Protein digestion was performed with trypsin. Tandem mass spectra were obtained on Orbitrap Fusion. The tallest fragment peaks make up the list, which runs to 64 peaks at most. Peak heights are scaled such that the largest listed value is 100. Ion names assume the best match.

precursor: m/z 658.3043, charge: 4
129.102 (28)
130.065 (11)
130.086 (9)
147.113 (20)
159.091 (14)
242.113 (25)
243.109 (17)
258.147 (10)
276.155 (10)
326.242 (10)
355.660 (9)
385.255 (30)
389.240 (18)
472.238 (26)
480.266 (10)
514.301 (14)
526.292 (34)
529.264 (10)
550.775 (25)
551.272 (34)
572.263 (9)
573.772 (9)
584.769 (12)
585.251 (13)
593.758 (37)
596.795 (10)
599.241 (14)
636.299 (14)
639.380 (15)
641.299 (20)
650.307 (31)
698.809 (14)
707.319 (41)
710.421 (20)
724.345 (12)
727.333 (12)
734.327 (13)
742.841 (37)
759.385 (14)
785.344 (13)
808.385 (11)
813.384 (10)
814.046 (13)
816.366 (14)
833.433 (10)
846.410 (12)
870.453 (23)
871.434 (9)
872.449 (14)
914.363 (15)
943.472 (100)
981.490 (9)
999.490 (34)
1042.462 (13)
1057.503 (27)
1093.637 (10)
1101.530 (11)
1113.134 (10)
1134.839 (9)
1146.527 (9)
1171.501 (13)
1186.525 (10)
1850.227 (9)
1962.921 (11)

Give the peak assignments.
[(147.113, "y1"), (276.155, "y2"), (389.240, "y3"), (526.292, "y4"), (639.380, "y5"), (710.421, "y6"), (870.453, "y7"), (999.490, "y8"), (1146.527, "y9"), (573.772, "y9++"), (727.333, "b6"), (1042.462, "b8"), (1186.525, "b10"), (593.758, "b10++"), (650.307, "b11++"), (707.319, "b12++"), (742.841, "b13++"), (816.366, "b14++"), (129.102, "y1-H2O"), (130.086, "y1-NH3"), (258.147, "y2-H2O"), (981.490, "y8-H2O"), (355.660, "b6-NH3++"), (585.251, "b10-NH3++"), (641.299, "b11-H2O++"), (698.809, "b12-NH3++"), (734.327, "b13-NH3++"), (599.241, "int(PDRDD)"), (159.091, "imm. W")]

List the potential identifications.
KPDRDDWESGLNAM[+15.9949]EC[+57.0215]ALHLEK
Confidence: 0.99
Other possibilities: none

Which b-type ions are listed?
b6, b8, b10, b11, b12, b13 and b14.

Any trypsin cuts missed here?
Number missed: 1, directly after R4.